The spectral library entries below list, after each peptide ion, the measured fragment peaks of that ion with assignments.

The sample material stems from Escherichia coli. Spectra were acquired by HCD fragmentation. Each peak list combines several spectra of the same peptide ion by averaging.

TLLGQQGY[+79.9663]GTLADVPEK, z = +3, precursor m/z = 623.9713
Mz 120.0808 | I 3938
Mz 124.4434 | I 241
Mz 124.4549 | I 225
Mz 124.4639 | I 731
Mz 124.4699 | I 1514
Mz 124.4752 | I 475
Mz 124.4794 | I 1742
Mz 124.4859 | I 508
Mz 124.4910 | I 2443
Mz 124.5002 | I 2961
Mz 124.5081 | I 1443
Mz 124.5143 | I 625
Mz 124.5196 | I 2554
Mz 124.5262 | I 891
Mz 124.5323 | I 931
Mz 124.5377 | I 767
Mz 124.5449 | I 382
Mz 124.5507 | I 493
Mz 124.5741 | I 207
Mz 124.5788 | I 195
Mz 129.1023 | I 930 | assignment y(1)-H2O
Mz 130.0864 | I 539 | assignment y(1)-NH3
Mz 131.0816 | I 244
Mz 136.0756 | I 6729 | assignment imm Y
Mz 136.0816 | I 178
Mz 141.0657 | I 191
Mz 147.1126 | I 1294 | assignment y(1)
Mz 157.1337 | I 509
Mz 159.0764 | I 787
Mz 169.0968 | I 221
Mz 169.1334 | I 239
Mz 175.1188 | I 1016
Mz 185.1282 | I 739
Mz 187.1077 | I 417 | assignment y(3) 2+
Mz 187.1443 | I 487 | assignment a(2)
Mz 193.0970 | I 10000
Mz 199.1072 | I 207
Mz 207.1131 | I 235
Mz 215.1389 | I 1272 | assignment b(2)
Mz 221.0916 | I 2489
Mz 221.1282 | I 179
Mz 227.1029 | I 1123
Mz 243.1337 | I 546
Mz 249.1241 | I 201
Mz 254.1496 | I 645 | assignment int. GTL-H2O
Mz 258.1449 | I 261 | assignment y(2)-H2O
Mz 272.1597 | I 200 | assignment int. GTL
Mz 276.1546 | I 443 | assignment y(2)
Mz 278.1125 | I 988
Mz 286.1393 | I 174 | assignment int. ADV
Mz 288.1183 | I 173
Mz 300.1553 | I 241 | assignment int. LAD
Mz 301.7748 | I 2067
Mz 301.7967 | I 916
Mz 304.1610 | I 454
Mz 329.1817 | I 238
Mz 334.1393 | I 615
Mz 341.1448 | I 1340
Mz 351.1662 | I 217
Mz 355.1982 | I 420 | assignment y(3)-H2O
Mz 361.1501 | I 688
Mz 371.2041 | I 226
Mz 372.2250 | I 208
Mz 373.2076 | I 8169 | assignment y(3)
Mz 379.1607 | I 431
Mz 446.2389 | I 444
Mz 472.2759 | I 2350 | assignment y(4)
Mz 474.2328 | I 242
Mz 497.8546 | I 180
Mz 497.9817 | I 250
Mz 498.0233 | I 438
Mz 518.2919 | I 1321
Mz 539.2819 | I 247
Mz 548.2447 | I 204
Mz 557.2941 | I 376
Mz 587.3026 | I 1154 | assignment y(5)
Mz 647.3373 | I 730
Mz 655.3512 | I 615
Mz 657.3362 | I 210
Mz 658.3400 | I 2917 | assignment y(6)
Mz 660.2952 | I 205
Mz 683.3466 | I 790
Mz 704.3566 | I 2507
Mz 710.3094 | I 232
Mz 721.3275 | I 266
Mz 734.3529 | I 190
Mz 742.3807 | I 481
Mz 752.3672 | I 708
Mz 759.3654 | I 439
Mz 769.2612 | I 213
Mz 770.3771 | I 1470
Mz 771.4295 | I 1472 | assignment y(7)
Mz 805.4048 | I 981
Mz 872.4706 | I 509 | assignment y(8)
Mz 889.4517 | I 560
Mz 906.4020 | I 814
Mz 911.4844 | I 591 | assignment y(9)-H2O
Mz 917.4490 | I 233
Mz 929.4930 | I 2710 | assignment y(9)
Mz 1035.4492 | I 232
Confidence: highly likely, 90%
Other possibilities: T[+79.9663]LLGQQGYGTLADVPEK [less likely, 5%]

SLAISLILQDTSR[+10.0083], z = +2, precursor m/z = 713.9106
Mz 90.0947 | I 3450
Mz 91.0544 | I 930
Mz 101.0710 | I 1858 | assignment imm Q
Mz 102.0550 | I 1713
Mz 103.0543 | I 582
Mz 104.0529 | I 1035
Mz 110.0712 | I 4600
Mz 113.0709 | I 552
Mz 115.0865 | I 645
Mz 120.0806 | I 7329
Mz 120.0946 | I 494
Mz 127.0864 | I 689
Mz 129.0656 | I 640
Mz 129.1020 | I 3149
Mz 130.0648 | I 611
Mz 130.0860 | I 520
Mz 136.0754 | I 5122
Mz 137.1031 | I 758
Mz 137.1161 | I 3105
Mz 141.0655 | I 600
Mz 141.1019 | I 807
Mz 143.1176 | I 828
Mz 147.1123 | I 472
Mz 155.0812 | I 693
Mz 155.1175 | I 483
Mz 155.1266 | I 925
Mz 157.1332 | I 2030
Mz 158.0919 | I 604
Mz 159.0761 | I 699
Mz 159.0912 | I 1637
Mz 167.0813 | I 464
Mz 167.0924 | I 1401
Mz 167.1031 | I 773
Mz 169.0967 | I 753
Mz 169.1331 | I 884
Mz 171.1123 | I 867
Mz 173.0917 | I 507
Mz 173.1280 | I 7310 | assignment a(2)
Mz 175.1186 | I 2363
Mz 177.1018 | I 1421
Mz 181.0967 | I 606
Mz 183.1124 | I 1238 | assignment b(2)-H2O
Mz 183.1488 | I 1056
Mz 185.0916 | I 472
Mz 185.1643 | I 902
Mz 187.0709 | I 487
Mz 187.1073 | I 458
Mz 187.1435 | I 656
Mz 192.1015 | I 947
Mz 197.1280 | I 1111
Mz 198.0868 | I 506
Mz 199.1073 | I 1503
Mz 199.1801 | I 1836
Mz 201.0865 | I 470
Mz 201.1229 | I 10000 | assignment b(2)
Mz 205.0966 | I 681
Mz 207.1122 | I 859
Mz 211.1436 | I 956
Mz 212.1025 | I 500
Mz 213.1592 | I 607
Mz 215.1384 | I 952
Mz 217.0813 | I 612
Mz 226.1179 | I 817
Mz 227.1020 | I 2292
Mz 229.1178 | I 1582
Mz 230.0796 | I 768
Mz 235.1071 | I 630
Mz 237.1227 | I 739
Mz 240.1335 | I 537
Mz 242.1491 | I 834
Mz 243.1333 | I 583
Mz 244.0922 | I 692
Mz 246.1553 | I 946
Mz 247.1071 | I 1187
Mz 247.1434 | I 808
Mz 254.1491 | I 1230 | assignment b(3)-H2O
Mz 258.1441 | I 459
Mz 265.1175 | I 643
Mz 267.1074 | I 478
Mz 270.1440 | I 713
Mz 272.1593 | I 4900 | assignment b(3)
Mz 296.1960 | I 726
Mz 300.1542 | I 519
Mz 340.1853 | I 939
Mz 341.1816 | I 489
Mz 346.1750 | I 599
Mz 367.2332 | I 508 | assignment b(4)-H2O
Mz 373.2059 | I 2607 | assignment y(3)
Mz 383.2278 | I 562
Mz 454.2650 | I 679 | assignment b(5)-H2O
Mz 488.2327 | I 581 | assignment y(4)
Mz 512.2565 | I 1436
Mz 616.2911 | I 1117 | assignment y(5)
Mz 625.3403 | I 1082
Mz 729.3744 | I 2462 | assignment y(6)
Mz 738.4234 | I 496
Mz 842.4590 | I 2145 | assignment y(7)
Mz 955.5426 | I 1021 | assignment y(8)
Mz 1042.5743 | I 3042 | assignment y(9)
Mz 1155.6591 | I 467 | assignment b(11)
Confidence: almost certain, 99%

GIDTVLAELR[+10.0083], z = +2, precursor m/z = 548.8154
Mz 92.5634 | I 260
Mz 101.0709 | I 127
Mz 102.0550 | I 220 | assignment imm E
Mz 110.0712 | I 246
Mz 120.0809 | I 361
Mz 120.0946 | I 374
Mz 122.0842 | I 458
Mz 122.0972 | I 358
Mz 129.0655 | I 109
Mz 129.1020 | I 196
Mz 130.0496 | I 315
Mz 136.0753 | I 414
Mz 138.1050 | I 142
Mz 143.1175 | I 10000 | assignment a(2)
Mz 144.0651 | I 327
Mz 153.0654 | I 102
Mz 155.1175 | I 256
Mz 157.1331 | I 516
Mz 159.0913 | I 110
Mz 159.1101 | I 588
Mz 167.1032 | I 1379
Mz 167.1161 | I 165 | assignment y(1)-H2O
Mz 171.0759 | I 308
Mz 171.1123 | I 2423 | assignment b(2)
Mz 173.0916 | I 210 | assignment int. AE-CO
Mz 173.1280 | I 730 | assignment int. TV-CO
Mz 183.1124 | I 284 | assignment int. TV-H2O
Mz 184.1232 | I 123
Mz 185.1270 | I 4326 | assignment y(1)
Mz 185.1643 | I 304 | assignment int. VL-CO
Mz 189.0865 | I 637 | assignment int. DT-CO
Mz 197.1280 | I 255
Mz 197.1643 | I 903
Mz 199.0708 | I 923 | assignment int. DT-H2O
Mz 199.1436 | I 174
Mz 201.0864 | I 656 | assignment int. AE
Mz 201.1228 | I 524 | assignment int. TV
Mz 213.1592 | I 360 | assignment int. VL
Mz 215.1385 | I 351 | assignment int. EL-CO
Mz 216.0972 | I 123
Mz 217.0812 | I 1447 | assignment int. DT
Mz 223.1071 | I 133
Mz 225.1227 | I 120 | assignment int. EL-H2O
Mz 225.1590 | I 307
Mz 229.1176 | I 300 | assignment int. ID
Mz 235.1808 | I 133
Mz 243.1332 | I 171 | assignment int. EL
Mz 249.1591 | I 150
Mz 256.0920 | I 120
Mz 270.1439 | I 667
Mz 280.1868 | I 1478
Mz 284.1959 | I 168 | assignment int. VLA
Mz 286.1387 | I 615 | assignment b(3)
Mz 297.2079 | I 172
Mz 298.1388 | I 1252 | assignment int. DTV-H2O
Mz 298.2103 | I 4531 | assignment y(2)
Mz 312.1545 | I 192
Mz 314.2063 | I 174 | assignment int. TVL
Mz 315.1733 | I 204
Mz 316.1493 | I 532 | assignment int. DTV
Mz 340.1855 | I 284
Mz 342.1649 | I 112
Mz 355.1600 | I 169
Mz 369.1756 | I 725 | assignment b(4)-H2O
Mz 373.1706 | I 124
Mz 385.2432 | I 109 | assignment int. TVLA
Mz 387.1861 | I 370 | assignment b(4)
Mz 391.2188 | I 354
Mz 409.2293 | I 146
Mz 413.2382 | I 134 | assignment int. VLAE
Mz 423.2223 | I 148
Mz 427.2528 | I 611 | assignment y(3)
Mz 440.2492 | I 153
Mz 462.2545 | I 123
Mz 468.2439 | I 105 | assignment b(5)-H2O
Mz 480.2657 | I 351
Mz 482.2597 | I 102
Mz 497.2883 | I 108
Mz 498.2896 | I 1920 | assignment y(4)
Mz 593.3508 | I 311
Mz 610.3718 | I 279
Mz 611.3733 | I 4307 | assignment y(5)
Mz 710.4414 | I 1346 | assignment y(6)
Mz 767.4618 | I 171
Mz 811.4889 | I 1282 | assignment y(7)
Mz 908.5044 | I 442 | assignment y(8)-H2O
Mz 925.5126 | I 105
Mz 926.5154 | I 1573 | assignment y(8)
Confidence: almost certain, 99%